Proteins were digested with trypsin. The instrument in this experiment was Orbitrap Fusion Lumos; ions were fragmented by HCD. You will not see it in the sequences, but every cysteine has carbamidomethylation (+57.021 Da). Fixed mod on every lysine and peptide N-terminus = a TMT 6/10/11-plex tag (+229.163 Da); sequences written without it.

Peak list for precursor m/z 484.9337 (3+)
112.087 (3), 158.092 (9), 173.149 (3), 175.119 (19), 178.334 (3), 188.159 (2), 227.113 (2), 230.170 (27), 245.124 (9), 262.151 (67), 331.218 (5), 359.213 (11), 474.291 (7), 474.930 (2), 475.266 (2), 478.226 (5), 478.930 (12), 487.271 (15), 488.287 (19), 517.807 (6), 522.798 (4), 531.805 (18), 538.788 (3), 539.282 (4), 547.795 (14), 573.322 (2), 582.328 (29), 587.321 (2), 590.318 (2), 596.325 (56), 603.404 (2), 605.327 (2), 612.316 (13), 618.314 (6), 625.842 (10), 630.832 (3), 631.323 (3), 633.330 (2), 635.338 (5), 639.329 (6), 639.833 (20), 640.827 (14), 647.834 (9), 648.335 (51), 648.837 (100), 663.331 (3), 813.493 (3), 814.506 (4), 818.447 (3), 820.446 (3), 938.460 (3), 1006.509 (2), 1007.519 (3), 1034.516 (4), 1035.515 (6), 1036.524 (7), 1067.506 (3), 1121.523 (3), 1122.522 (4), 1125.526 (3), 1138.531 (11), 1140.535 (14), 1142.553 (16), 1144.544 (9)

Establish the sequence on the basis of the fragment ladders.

Given a precursor m/z of 484.9337 and a charge of 3+, the neutral mass equals 1451.779 Da.

y series, read from the C-terminus, beginning at water plus a proton (19.018):
y1 175.119: +156.101 = R
y2 262.151: +87.032 = S
y4 478.226: +216.075 = possibly D + T, or E + S (order not shown)
What remains between the final y ion and the whole peptide (MH+)? 974.56 = a gap of unknown composition

b ladder, read from the N-terminal end, beginning with a proton (1.007):
b1 359.213: +358.206 = E with the terminal +229.16
b2 487.271: +128.058 = Q
b3 618.314: +131.043 = M

Given the precursor mass, the b ion at 618.314 and the y ion at 478.226 break bonds that are 357.25 apart: K(+229.16)

Partial sequence: EQMK(216.075 Da)SR.

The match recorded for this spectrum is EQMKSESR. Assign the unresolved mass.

- SE: calculated 216.075, observed 216.075
The peptide's calculated mass is 1451.781 Da.

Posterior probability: 0.99
Fragment matches: 175.119 -> y1 | 262.151 -> y2 | 478.226 -> y4 | 547.795 -> y7++ | 359.213 -> b1 | 487.271 -> b2 | 618.314 -> b3 | 488.287 -> b4++ | 531.805 -> b5++ | 596.325 -> b6++ | 158.092 -> y1-NH3 | 245.124 -> y2-NH3 | 538.788 -> y7-H2O++ | 539.282 -> y7-NH3++ | 522.798 -> b5-H2O++ | 587.321 -> b6-H2O++ | 630.832 -> b7-H2O++ | 631.323 -> b7-NH3++ | 331.218 -> a1 | 590.318 -> a3 | 478.930 -> parent-H2O+++ | 112.087 -> immonium R-NH3 | 230.170 -> tag ion